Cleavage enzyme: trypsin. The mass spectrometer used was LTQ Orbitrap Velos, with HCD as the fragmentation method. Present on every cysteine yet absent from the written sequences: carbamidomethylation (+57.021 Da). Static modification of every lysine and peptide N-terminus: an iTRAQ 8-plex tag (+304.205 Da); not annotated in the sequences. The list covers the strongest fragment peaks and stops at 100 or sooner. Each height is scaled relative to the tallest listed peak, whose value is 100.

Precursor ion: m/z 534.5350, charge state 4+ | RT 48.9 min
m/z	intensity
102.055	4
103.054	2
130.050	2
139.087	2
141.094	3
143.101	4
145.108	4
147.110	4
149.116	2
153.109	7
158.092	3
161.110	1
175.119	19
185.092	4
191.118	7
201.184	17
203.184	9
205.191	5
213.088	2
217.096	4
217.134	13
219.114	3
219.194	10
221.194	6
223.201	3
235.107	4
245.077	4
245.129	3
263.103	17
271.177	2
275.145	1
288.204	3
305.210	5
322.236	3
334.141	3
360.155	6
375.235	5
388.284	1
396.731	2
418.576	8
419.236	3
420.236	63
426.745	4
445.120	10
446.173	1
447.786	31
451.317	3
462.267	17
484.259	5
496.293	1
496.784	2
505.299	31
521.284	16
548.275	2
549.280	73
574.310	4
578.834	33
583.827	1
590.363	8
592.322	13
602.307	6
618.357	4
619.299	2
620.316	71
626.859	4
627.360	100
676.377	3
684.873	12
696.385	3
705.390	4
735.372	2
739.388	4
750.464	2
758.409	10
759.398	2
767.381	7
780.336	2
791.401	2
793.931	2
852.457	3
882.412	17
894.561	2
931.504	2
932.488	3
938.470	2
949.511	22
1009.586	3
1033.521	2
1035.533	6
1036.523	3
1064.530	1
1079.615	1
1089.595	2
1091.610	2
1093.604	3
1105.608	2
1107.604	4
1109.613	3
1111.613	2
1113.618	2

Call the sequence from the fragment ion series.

The 4+ precursor ion, m/z 534.5350, has neutral mass 2134.111 Da.

We read the y series from the C-terminus, starting from water plus a proton (19.018):
y1 175.119: +156.101 = R
y2 288.204: +113.085 = L/I
y3 375.235: +87.031 = S
y4 462.267: +87.032 = S
y5 894.561: +432.294 = K(+304.21)
y6 1009.586: +115.025 = D
Intact peptide (MH+) less the final y ion: 1125.53 = a gap (residues unknown)

Series: b; read from: N-terminus; start: a proton (1.007):
b1 420.236: +419.229 = D with the terminal +304.21
b2 549.280: +129.044 = E
b3 620.316: +71.036 = A
b4 767.381: +147.065 = F
b5 882.412: +115.031 = D

The complement of y 1009.586 lies 244.13 from b 882.412: a mass that would fit F + P, or L/I + M

These singly charged ions give only part of the sequence: DEAFD[244.13]DKSSLR. Leu and Ile weigh the same, so both are written L.

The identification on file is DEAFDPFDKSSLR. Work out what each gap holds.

Gap 244.13 -> PF (244.121)
Total: 2134.116 Da calculated, 2134.111 Da from the precursor.

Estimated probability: 0.99
Peaks accounted for: 102.055 -> imm E, 158.092 -> y1-17, 175.119 -> y1, 185.092 -> int DP-28, 191.118 -> int AF-28, 213.088 -> int DP, 217.134 -> int PF-28, 219.114 -> int AF, 235.107 -> int FD-28, 245.129 -> int PF, 263.103 -> int FD, 271.177 -> y2-17, 288.204 -> y2, 305.210 -> intact tag, 334.141 -> int AFD, 360.155 -> int FDP, 375.235 -> y3, 418.576 -> y8(3+), 420.236 -> b1, 447.786 -> y5(2+), 462.267 -> y4, 496.293 -> y6-18(2+), 496.784 -> y6-17(2+), 505.299 -> y6(2+), 521.284 -> a2, 549.280 -> b2, 578.834 -> y7(2+), 592.322 -> a3, 602.307 -> b3-18, 618.357 -> y8-18(2+), 620.316 -> b3, 627.360 -> y8(2+), 684.873 -> y9(2+), 739.388 -> a4, 758.409 -> y10(2+), 767.381 -> b4, 793.931 -> y11(2+), 882.412 -> b5, 894.561 -> y5, 1009.586 -> y6